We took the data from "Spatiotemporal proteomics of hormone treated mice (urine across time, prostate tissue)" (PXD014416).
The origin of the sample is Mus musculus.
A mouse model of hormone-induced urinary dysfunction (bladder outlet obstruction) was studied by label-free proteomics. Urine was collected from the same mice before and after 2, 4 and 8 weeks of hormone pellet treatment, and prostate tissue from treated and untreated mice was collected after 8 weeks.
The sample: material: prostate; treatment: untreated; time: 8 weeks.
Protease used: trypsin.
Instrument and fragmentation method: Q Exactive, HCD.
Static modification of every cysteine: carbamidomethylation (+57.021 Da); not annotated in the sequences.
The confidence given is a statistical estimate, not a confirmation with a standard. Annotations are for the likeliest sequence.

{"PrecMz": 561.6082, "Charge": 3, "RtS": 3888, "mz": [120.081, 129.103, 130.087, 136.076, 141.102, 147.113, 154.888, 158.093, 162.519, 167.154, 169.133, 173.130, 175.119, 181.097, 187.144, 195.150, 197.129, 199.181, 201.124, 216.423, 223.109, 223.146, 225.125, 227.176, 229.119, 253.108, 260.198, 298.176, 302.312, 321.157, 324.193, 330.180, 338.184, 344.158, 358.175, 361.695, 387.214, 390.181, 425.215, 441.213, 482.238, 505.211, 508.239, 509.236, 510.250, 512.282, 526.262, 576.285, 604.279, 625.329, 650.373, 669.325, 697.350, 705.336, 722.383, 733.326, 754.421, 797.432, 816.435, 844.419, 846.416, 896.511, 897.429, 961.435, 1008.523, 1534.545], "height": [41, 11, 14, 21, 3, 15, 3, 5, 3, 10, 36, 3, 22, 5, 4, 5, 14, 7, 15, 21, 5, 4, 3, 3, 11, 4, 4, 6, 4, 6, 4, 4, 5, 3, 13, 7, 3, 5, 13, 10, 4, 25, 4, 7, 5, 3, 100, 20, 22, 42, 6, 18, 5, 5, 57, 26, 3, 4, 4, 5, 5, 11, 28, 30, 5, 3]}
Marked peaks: y1 +R = 175.119 | y2 +Y = 338.184 | y3 +S = 425.215 | y4 +T = 526.262 | y5 +V = 625.329 | y6 +P = 722.383 | y6(2+) = 361.695 | b3 +PPY = 358.175 | b4 +M[Oxidation] = 505.211 | b5 +V = 604.279 | b6 +E = 733.326 | b7 +L = 846.416 | b8 +D = 961.435 | y1-NH3 = 158.093 | y2-NH3 = 321.157 | y4-NH3 = 509.236 | b4-CH4SO = 441.213 | b6-CH4SO = 669.325 | a3 = 330.180 | a5 = 576.285 | int. PV-CO = 169.133 | int. VT-CO = 173.130 | int. PV = 197.129 | int. VT = 201.124 | int. VE = 229.119 | int. PVT = 298.176 | imm(Y) = 136.076
Potential peptides:
  PPYM[Oxidation]VELDPVTSYR [good, 95%]
PTMs: oxidation on M4 | Molecular formula: C76H115N17O24S | Theoretical neutral mass: 1681.8022 Da | Intensity explained: 66% | Source protein: Protein-glutamine gamma-glutamyltransferase 4 (Tgm4, Q8BZH1) | Location: 68-81 | Observed mass: 1681.803 Da | Specificity: one end was not made by the enzyme